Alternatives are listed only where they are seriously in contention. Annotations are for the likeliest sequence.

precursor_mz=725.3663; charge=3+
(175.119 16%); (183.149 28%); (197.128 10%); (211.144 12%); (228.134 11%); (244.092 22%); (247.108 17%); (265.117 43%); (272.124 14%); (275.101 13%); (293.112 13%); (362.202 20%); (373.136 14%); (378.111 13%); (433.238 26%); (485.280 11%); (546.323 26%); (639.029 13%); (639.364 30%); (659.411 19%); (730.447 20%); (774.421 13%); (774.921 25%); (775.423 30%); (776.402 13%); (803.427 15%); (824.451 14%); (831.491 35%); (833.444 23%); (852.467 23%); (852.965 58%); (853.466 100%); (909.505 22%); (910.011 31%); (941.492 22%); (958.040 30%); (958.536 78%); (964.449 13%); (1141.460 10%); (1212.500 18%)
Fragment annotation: 362.202 is y_3 +SQK; 433.238 is y_4 +A; 546.323 is y_5 +I; 659.411 is y_6 +L; 730.447 is y_7 +A; 831.491 is y_8 +T; 833.444 is y_16++; 941.492 is y_18++ +CL; 293.112 is b_2 +EY; 275.101 is b_2-H2O; 378.111 is b_3-H2O; 1141.460 is b_10-H2O; 1212.500 is b_11-H2O; 265.117 is a_2
Plausible peptides:
1) EYCLGPTHEEAITALIASQK | 0.90
Mods: none
Elemental formula: C95H152N24O32S
Mass error: +2.1 ppm
Matched intensity: 31%
Backbone bonds with an ion: 8 of 19
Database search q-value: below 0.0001
Protein: Probable proline--tRNA ligase, mitochondrial (PARS2, Q7L3T8)
Position in protein: 151-170
Observed mass: 2173.077 Da
Order not fixed by the main ion series: E1-Y2, C3-L4, G5-I12, S18-K20

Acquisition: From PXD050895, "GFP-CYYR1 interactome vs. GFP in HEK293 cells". The origin of the sample is Homo sapiens. GFP-Trap pull-down from transfected HEK293 lysates, on-bead trypsin/LysC digestion, C18 StageTip desalting; nanoLC (50 cm C18, 91 min gradient) on Q Exactive HF-X, data-dependent top-20 HCD, label-free quantification. The sample: strain: HEK293; material: cell lysate; extract: GFP-Trap affinity pull-down. Enzymatic digestion was performed using trypsin. Recorded with HCD fragmentation (instrument: Q Exactive HF-X).